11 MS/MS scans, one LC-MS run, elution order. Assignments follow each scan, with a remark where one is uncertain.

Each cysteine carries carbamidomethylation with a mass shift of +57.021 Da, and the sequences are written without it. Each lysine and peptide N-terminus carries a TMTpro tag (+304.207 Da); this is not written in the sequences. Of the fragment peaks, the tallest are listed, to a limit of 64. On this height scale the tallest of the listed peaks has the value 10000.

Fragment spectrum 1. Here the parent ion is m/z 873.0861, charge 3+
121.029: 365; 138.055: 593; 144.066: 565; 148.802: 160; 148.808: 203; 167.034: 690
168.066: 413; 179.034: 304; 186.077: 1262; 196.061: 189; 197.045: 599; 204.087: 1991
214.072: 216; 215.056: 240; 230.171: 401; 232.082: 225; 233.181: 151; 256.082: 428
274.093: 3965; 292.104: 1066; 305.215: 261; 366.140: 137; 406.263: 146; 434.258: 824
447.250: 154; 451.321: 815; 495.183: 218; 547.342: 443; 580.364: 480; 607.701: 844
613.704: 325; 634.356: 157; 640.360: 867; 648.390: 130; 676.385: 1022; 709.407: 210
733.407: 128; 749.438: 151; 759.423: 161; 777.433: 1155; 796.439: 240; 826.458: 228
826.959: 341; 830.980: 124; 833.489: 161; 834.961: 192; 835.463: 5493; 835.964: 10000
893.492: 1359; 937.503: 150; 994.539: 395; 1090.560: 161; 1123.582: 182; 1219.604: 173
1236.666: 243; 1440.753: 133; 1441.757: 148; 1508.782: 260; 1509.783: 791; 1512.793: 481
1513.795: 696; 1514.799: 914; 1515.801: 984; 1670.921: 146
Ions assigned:
451.32 y1 +K
580.36 y2 +E
709.41 y3 +E
796.44 y4 +S
893.49 y5 +P
447.25 y5^2+
994.54 y6 +T
1123.58 y7 +E
1236.67 y8 +L
434.26 b1 +E
547.34 b2 +L
676.39 b3 +E
777.43 b4 +T
1090.56 b7 +PSE
1219.60 b8 +E
759.42 b4-H2O
406.26 a1
648.39 a3
749.44 a4
138.06 oxonium HexNAc fragment
144.07 oxonium HexNAc fragment
168.07 oxonium HexNAc-2H2O
186.08 oxonium HexNAc-H2O
204.09 oxonium HexNAc
274.09 oxonium NeuAc-H2O
292.10 oxonium NeuAc
366.14 oxonium HexHexNAc
835.46 Y0^2+
305.22 whole tag
835.96 Y0^2+ 13C
Candidate sequences:
1) ELETPSEEK with O-linked sugar of composition HexNAc1Hex1NeuAc2 (+947.323 Da) (unlocalised), probable

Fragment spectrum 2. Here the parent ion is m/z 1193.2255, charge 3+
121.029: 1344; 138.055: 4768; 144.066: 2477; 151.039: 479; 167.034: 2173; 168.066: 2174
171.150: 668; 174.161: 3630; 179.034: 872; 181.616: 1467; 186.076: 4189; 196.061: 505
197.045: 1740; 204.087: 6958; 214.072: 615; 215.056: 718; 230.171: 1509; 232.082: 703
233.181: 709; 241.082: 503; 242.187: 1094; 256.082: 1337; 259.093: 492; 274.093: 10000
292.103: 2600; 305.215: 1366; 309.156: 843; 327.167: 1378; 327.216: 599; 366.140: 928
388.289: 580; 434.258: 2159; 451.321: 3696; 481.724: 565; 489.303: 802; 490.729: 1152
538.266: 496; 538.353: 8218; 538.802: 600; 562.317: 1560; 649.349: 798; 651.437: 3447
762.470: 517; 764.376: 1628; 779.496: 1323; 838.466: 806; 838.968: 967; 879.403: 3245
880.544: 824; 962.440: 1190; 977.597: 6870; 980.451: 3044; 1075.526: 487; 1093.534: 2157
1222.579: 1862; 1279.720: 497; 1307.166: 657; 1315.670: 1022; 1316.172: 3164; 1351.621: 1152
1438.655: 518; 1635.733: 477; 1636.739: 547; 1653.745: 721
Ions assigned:
451.32 y1 +K
538.35 y2 +S
651.44 y3 +I
779.50 y4 +Q
880.54 y5 +T
977.60 y6 +P
489.30 y6^2+
1279.72 y9 +SSQ
434.26 b1 +E
562.32 b2 +Q
649.35 b3 +S
764.38 b4 +D
879.40 b5 +D
980.45 b6 +T
1093.53 b7 +L
1222.58 b8 +E
1351.62 b9 +E
1438.66 b10 +S
1653.75 b12 +SQ
762.47 y4-NH3
962.44 b6-H2O
1075.53 b7-H2O
1635.73 b12-H2O
138.06 oxonium HexNAc fragment
144.07 oxonium HexNAc fragment
168.07 oxonium HexNAc-2H2O
186.08 oxonium HexNAc-H2O
204.09 oxonium HexNAc
274.09 oxonium NeuAc-H2O
292.10 oxonium NeuAc
366.14 oxonium HexHexNAc
1315.67 Y0^2+
241.08 internal-EE-H2O
259.09 internal-EE
309.16 internal-QPT-H2O
327.17 internal-QPT
305.22 whole tag
1636.74 b12-H2O 13C
Candidate sequences:
1) EQSDDTLEESSQPTQISK and O-linked sugar of composition HexNAc1Hex1NeuAc2 (+947.323 Da), position not fixed by the fragments, probable

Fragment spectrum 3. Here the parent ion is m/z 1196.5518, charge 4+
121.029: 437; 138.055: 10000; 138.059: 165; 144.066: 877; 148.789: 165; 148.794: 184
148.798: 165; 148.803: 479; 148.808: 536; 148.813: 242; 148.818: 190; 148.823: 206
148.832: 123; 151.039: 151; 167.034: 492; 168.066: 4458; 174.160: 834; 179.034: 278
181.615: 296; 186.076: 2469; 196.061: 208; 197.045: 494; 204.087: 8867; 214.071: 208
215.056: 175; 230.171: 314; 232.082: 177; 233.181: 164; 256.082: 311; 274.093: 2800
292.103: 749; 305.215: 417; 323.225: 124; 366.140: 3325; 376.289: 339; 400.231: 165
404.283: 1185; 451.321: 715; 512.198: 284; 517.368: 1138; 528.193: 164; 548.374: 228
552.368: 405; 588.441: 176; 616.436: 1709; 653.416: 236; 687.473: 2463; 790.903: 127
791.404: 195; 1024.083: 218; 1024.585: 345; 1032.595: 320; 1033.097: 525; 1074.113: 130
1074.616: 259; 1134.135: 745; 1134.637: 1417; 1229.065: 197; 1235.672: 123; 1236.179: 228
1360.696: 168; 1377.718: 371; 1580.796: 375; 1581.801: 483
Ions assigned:
451.32 y1 +K
552.37 y2 +T
653.42 y3 +T
1377.72 y10
404.28 b1 +V
517.37 b2 +L
616.44 b3 +V
687.47 b4 +A
1360.70 y10-NH3
376.29 a1
588.44 a3
138.06 oxonium HexNAc fragment
144.07 oxonium HexNAc fragment
168.07 oxonium HexNAc-2H2O
186.08 oxonium HexNAc-H2O
204.09 oxonium HexNAc
366.14 oxonium HexHexNAc
528.19 oxonium Hex2HexNAc
1032.60 Y0^2+
1134.14 Y1^2+
1235.67 Y2^2+
305.22 whole tag
1033.10 Y0^2+ 13C
1134.64 Y1^2+ 13C
1236.18 Y2^2+ 13C
Candidate sequences:
1) VLVAPPSEEANTTK plus an N-glycan near 2718 Da; its composition is open, taking the precursor as the M+1 isotope peak, probable

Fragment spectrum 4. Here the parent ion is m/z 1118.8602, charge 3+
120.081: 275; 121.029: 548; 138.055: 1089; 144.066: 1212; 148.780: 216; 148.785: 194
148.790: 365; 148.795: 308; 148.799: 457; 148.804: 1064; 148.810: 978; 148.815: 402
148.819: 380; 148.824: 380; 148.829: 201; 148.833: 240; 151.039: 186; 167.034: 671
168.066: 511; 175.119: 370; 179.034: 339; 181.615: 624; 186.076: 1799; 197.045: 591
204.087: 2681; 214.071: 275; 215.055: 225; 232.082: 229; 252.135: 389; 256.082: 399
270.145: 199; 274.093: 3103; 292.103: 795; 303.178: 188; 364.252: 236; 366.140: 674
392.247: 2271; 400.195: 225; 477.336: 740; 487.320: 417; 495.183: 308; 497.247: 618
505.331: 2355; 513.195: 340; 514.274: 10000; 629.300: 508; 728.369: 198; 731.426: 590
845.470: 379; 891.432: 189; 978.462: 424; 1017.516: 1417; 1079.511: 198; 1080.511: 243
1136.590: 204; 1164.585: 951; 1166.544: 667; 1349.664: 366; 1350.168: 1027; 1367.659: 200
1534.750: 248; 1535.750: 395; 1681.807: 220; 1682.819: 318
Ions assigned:
175.12 y1 +R
303.18 y2 +Q
514.27 y4 +PN
629.30 y5 +D
728.37 y6 +V
891.43 y7 +Y
978.46 y8 +S
1079.51 y9 +T
1166.54 y10 +S
1534.75 y14
1681.81 y15 +F
392.25 b1 +S
505.33 b2 +L
731.43 b4 +PE
845.47 b5 +N
1017.52 b7 +GD
1164.59 b8 +F
400.20 y3-NH3
497.25 y4-NH3
487.32 b2-H2O
364.25 a1
477.34 a2
1136.59 a8
138.06 oxonium HexNAc fragment
144.07 oxonium HexNAc fragment
168.07 oxonium HexNAc-2H2O
186.08 oxonium HexNAc-H2O
204.09 oxonium HexNAc
274.09 oxonium NeuAc-H2O
292.10 oxonium NeuAc
366.14 oxonium HexHexNAc
1349.66 Y0^2+
252.14 internal-PAT-H2O
270.15 internal-PAT
513.20 internal-PENGD
120.08 Imm-F
1080.51 y9 13C
1350.17 Y0^2+ 13C
1535.75 y14 13C
1682.82 y15 13C
Candidate sequences:
1) SLPENGDFPATVSTSYVDPNQR plus O-linked sugar of composition HexNAc1Hex1NeuAc1 (+656.228 Da), site not determined, probable

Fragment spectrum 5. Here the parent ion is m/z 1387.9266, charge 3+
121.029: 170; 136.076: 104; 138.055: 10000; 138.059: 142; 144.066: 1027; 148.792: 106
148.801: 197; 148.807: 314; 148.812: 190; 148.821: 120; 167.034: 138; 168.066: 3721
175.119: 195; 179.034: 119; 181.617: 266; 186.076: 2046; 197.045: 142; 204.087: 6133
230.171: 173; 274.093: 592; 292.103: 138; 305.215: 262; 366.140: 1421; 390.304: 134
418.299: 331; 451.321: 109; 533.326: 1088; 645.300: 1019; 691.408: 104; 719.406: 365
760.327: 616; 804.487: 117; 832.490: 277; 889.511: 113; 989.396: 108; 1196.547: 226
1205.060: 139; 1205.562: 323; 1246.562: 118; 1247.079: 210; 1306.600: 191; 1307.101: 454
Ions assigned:
175.12 y1 +R
645.30 y5
760.33 y6 +D
989.40 y8 +ND
418.30 b1 +L
533.33 b2 +D
719.41 b3 +W
832.49 b4 +L
889.51 b5 +G
390.30 a1
691.41 a3
138.06 oxonium HexNAc fragment
144.07 oxonium HexNAc fragment
168.07 oxonium HexNAc-2H2O
186.08 oxonium HexNAc-H2O
204.09 oxonium HexNAc
274.09 oxonium NeuAc-H2O
292.10 oxonium NeuAc
366.14 oxonium HexHexNAc
1205.06 Y0^2+
1306.60 Y1^2+
136.08 Imm-Y
305.22 whole tag
1205.56 Y0^2+ 13C
1307.10 Y1^2+ 13C
Candidate sequences:
1) LDWLGN(+1751.62)CSGLNDDSYGYR picked at isotope +1, probable

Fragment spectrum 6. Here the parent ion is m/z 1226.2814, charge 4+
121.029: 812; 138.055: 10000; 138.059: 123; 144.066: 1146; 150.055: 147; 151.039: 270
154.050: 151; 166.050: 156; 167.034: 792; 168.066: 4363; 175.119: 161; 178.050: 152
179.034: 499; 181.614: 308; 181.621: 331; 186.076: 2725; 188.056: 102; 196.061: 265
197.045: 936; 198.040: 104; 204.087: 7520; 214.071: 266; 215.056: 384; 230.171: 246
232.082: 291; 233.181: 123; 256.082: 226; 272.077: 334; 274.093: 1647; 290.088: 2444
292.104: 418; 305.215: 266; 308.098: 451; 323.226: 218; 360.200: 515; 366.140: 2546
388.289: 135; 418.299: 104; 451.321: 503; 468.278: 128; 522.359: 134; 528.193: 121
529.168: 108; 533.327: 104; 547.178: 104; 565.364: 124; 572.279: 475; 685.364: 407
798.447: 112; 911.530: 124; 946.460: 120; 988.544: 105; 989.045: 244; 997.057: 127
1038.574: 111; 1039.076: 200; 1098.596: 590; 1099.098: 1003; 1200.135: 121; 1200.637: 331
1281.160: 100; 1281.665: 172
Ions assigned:
175.12 y1 +R
360.20 y3 +QG
572.28 y5 +PD
685.36 y6 +L
798.45 y7 +I
911.53 y8 +L
468.28 b1 +Y
138.06 oxonium HexNAc fragment
144.07 oxonium HexNAc fragment
168.07 oxonium HexNAc-2H2O
186.08 oxonium HexNAc-H2O
204.09 oxonium HexNAc
290.09 oxonium NeuGc-H2O
308.10 oxonium NeuGc
366.14 oxonium HexHexNAc
528.19 oxonium Hex2HexNAc
997.06 Y0^2+
1098.60 Y1^2+
1200.14 Y2^2+
1281.16 Y3^2+
305.22 whole tag
1099.10 Y1^2+ 13C
1200.64 Y2^2+ 13C
1281.67 Y3^2+ 13C
Candidate sequences:
1) YTGNASALLILPDQGR carrying about 2909 Da of N-glycan of unsettled composition, probable

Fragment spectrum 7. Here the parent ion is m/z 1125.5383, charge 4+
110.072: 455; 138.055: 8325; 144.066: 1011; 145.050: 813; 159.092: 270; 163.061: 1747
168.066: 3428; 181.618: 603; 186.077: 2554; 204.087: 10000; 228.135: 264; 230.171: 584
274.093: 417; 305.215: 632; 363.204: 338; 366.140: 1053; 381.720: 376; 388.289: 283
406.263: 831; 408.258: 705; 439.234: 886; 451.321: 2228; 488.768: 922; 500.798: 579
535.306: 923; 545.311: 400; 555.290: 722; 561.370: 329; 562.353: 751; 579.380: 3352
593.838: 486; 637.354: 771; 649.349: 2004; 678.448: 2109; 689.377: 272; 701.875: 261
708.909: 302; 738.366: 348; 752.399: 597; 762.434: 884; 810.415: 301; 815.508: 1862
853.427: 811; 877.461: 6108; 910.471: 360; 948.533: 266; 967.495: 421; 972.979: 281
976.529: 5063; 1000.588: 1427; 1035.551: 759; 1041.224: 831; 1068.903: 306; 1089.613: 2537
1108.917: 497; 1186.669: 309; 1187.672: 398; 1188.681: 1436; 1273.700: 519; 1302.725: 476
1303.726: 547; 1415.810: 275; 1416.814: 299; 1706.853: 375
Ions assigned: no ion series assigned
Candidate sequences: none found

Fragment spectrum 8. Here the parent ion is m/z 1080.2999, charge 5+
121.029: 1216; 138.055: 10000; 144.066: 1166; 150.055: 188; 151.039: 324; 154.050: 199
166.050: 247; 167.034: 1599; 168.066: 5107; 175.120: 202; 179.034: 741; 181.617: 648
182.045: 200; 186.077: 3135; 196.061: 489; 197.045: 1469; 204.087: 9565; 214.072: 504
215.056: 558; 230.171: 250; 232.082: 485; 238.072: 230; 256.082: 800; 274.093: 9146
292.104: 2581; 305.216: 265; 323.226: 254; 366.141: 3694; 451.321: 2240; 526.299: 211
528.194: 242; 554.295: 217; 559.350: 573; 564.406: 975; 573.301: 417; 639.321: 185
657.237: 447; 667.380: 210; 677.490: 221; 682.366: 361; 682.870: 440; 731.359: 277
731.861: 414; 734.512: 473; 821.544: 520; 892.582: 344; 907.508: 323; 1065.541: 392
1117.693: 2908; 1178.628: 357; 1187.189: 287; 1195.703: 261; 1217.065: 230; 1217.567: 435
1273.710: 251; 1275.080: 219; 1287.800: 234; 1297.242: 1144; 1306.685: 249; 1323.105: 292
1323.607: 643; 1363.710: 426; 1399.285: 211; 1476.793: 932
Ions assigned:
451.32 y1 +K
564.41 y2 +I
677.49 y3 +L
734.51 y4 +G
821.54 y5 +S
892.58 y6 +A
1117.69 y9 +PGA
559.35 y9^2+
1287.80 y11 +GI
1273.71 b9
138.06 oxonium HexNAc fragment
144.07 oxonium HexNAc fragment
168.07 oxonium HexNAc-2H2O
186.08 oxonium HexNAc-H2O
204.09 oxonium HexNAc
274.09 oxonium NeuAc-H2O
292.10 oxonium NeuAc
366.14 oxonium HexHexNAc
528.19 oxonium Hex2HexNAc
657.24 oxonium HexHexNAcNeuAc
1195.70 Y0^2+
1297.24 Y1^2+
305.22 whole tag
Candidate sequences:
1) NNVTEIQGIPGAASGLIK plus an N-glycan near 3007 Da; its composition is open, probable

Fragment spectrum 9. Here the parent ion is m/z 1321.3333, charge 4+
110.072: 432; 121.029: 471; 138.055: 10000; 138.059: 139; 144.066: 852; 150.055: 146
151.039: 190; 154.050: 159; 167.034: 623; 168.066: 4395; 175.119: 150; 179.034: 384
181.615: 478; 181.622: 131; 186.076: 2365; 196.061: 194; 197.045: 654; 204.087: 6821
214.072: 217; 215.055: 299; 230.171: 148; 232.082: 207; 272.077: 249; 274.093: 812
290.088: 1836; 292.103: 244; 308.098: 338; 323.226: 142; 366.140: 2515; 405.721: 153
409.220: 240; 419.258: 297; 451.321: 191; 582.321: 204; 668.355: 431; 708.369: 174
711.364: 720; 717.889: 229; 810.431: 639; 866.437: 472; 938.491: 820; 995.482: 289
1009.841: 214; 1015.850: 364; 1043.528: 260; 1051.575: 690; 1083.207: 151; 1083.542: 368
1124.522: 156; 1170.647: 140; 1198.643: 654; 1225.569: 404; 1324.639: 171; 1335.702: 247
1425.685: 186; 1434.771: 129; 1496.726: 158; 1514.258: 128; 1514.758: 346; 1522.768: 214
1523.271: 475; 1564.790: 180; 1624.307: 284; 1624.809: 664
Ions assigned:
175.12 y1 +R
409.22 y3 +FS
708.37 y6 +GLE
866.44 y8 +GT
995.48 y9 +E
1124.52 y10 +E
1225.57 y11 +T
1324.64 y12 +V
1425.69 y13 +T
1496.73 y14 +A
419.26 b1 +N
582.32 b2 +Y
711.36 b3 +E
810.43 b4 +V
938.49 b5 +Q
1051.58 b6 +L
1198.64 b7 +F
1335.70 b8 +H
668.36 b8^2+
1434.77 b9 +V
717.89 b9^2+
1170.65 a7
138.06 oxonium HexNAc fragment
144.07 oxonium HexNAc fragment
168.07 oxonium HexNAc-2H2O
186.08 oxonium HexNAc-H2O
204.09 oxonium HexNAc
274.09 oxonium NeuAc-H2O
292.10 oxonium NeuAc
366.14 oxonium HexHexNAc
1083.21 Y1^3+
1522.77 Y0^2+
1624.31 Y1^2+
110.07 Imm-H
1083.54 Y1^3+ 13C
1523.27 Y0^2+ 13C
1624.81 Y1^2+ 13C
Candidate sequences:
1) NYEVQLFHVNATVTEEGTGLEFSR plus an N-glycan near 2238 Da; its composition is open, probable

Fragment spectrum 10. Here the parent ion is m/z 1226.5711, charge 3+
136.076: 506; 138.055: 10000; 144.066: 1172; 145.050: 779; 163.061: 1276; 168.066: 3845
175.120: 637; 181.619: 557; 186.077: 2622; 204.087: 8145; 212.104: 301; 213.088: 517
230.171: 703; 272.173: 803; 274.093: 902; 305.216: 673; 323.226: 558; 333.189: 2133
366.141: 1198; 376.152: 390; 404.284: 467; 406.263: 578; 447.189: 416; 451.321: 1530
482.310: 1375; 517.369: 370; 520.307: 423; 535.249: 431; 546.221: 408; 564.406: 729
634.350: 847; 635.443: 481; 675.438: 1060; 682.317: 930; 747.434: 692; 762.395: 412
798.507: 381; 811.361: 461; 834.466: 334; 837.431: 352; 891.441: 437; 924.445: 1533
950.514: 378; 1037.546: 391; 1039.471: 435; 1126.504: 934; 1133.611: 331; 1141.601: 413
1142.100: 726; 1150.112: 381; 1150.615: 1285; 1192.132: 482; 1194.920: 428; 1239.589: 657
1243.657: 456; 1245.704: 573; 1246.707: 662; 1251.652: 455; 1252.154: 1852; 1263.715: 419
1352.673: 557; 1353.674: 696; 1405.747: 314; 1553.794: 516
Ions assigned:
175.12 y1 +R
333.19 y3 +TG
535.25 y5 +SD
682.32 y6 +F
811.36 y7 +E
924.45 y8 +L
1039.47 y9 +D
1126.50 y10 +S
1239.59 y11 +L
1352.67 y12 +L
406.26 b1 +T
520.31 b2 +N
634.35 b3 +N
747.43 b4 +I
834.47 b5 +S
138.06 oxonium HexNAc fragment
144.07 oxonium HexNAc fragment
168.07 oxonium HexNAc-2H2O
186.08 oxonium HexNAc-H2O
204.09 oxonium HexNAc
366.14 oxonium HexHexNAc
1150.11 Y0^2+
1251.65 Y1^2+
305.22 whole tag
1353.67 y12 13C
Candidate sequences:
1) TNNISILLSDLEFSDTGR, glycosylated (about 1378 Da of glycan, composition uncertain), probable

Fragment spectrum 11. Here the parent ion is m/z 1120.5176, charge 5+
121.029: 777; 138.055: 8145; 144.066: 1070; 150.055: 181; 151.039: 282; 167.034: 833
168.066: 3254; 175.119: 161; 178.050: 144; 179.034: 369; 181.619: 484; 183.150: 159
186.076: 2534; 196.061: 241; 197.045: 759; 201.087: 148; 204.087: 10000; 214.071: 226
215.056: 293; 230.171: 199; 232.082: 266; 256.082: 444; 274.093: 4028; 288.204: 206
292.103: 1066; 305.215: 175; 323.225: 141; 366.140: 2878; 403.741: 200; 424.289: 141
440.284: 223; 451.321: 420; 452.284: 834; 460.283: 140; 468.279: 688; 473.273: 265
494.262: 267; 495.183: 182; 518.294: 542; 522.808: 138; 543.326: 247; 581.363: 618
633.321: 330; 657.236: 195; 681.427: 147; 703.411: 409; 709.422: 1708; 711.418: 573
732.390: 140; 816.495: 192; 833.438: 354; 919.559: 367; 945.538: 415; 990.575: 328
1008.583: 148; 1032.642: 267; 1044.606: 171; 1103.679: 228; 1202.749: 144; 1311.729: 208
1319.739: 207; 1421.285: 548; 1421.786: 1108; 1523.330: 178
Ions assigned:
175.12 y1 +R
288.20 y2 +I
518.29 y4 +TE
633.32 y5 +D
732.39 y6 +V
833.44 y7 +T
468.28 b1 +Y
581.36 b2 +L
709.42 b3 +Q
919.56 b5 +PL
1032.64 b6 +L
1103.68 b7 +A
1202.75 b8 +V
440.28 a1
681.43 a3
138.06 oxonium HexNAc fragment
144.07 oxonium HexNAc fragment
168.07 oxonium HexNAc-2H2O
186.08 oxonium HexNAc-H2O
204.09 oxonium HexNAc
274.09 oxonium NeuAc-H2O
292.10 oxonium NeuAc
366.14 oxonium HexHexNAc
657.24 oxonium HexHexNAcNeuAc
1319.74 Y0^2+
1421.29 Y1^2+
305.22 whole tag
1421.79 Y1^2+ 13C
Candidate sequences:
1) YLQPLLAVQFTNLTVDTEIR plus an N-glycan near 2960 Da; its composition is open, probable

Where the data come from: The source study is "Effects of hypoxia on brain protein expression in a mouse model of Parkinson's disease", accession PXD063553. The sample material stems from Mus musculus. The study tests whether chronic continuous hypoxia (11% oxygen) prevents neurodegeneration in a mouse Parkinson's disease model made by intrastriatal injection of alpha-synuclein preformed fibrils, with alpha-synuclein monomer as the control. Substantia nigra proteomes and phosphoproteomes from four groups (monomer or fibril injection, each under normoxia or hypoxia) were quantified by TMTpro multiplexing. The sample: strain: C57BL/6J; material: substantia nigra; extract: phosphopeptide enrichment (Fe-NTA); method: TMTpro multiplex, Orbitrap LC-MS/MS; mixed conditions: alpha-synuclein monomer or preformed fibril injection, normoxia (21% oxygen) or hypoxia (11% oxygen). Proteins were proteolysed with trypsin. MS2 fragmentation method: HCD.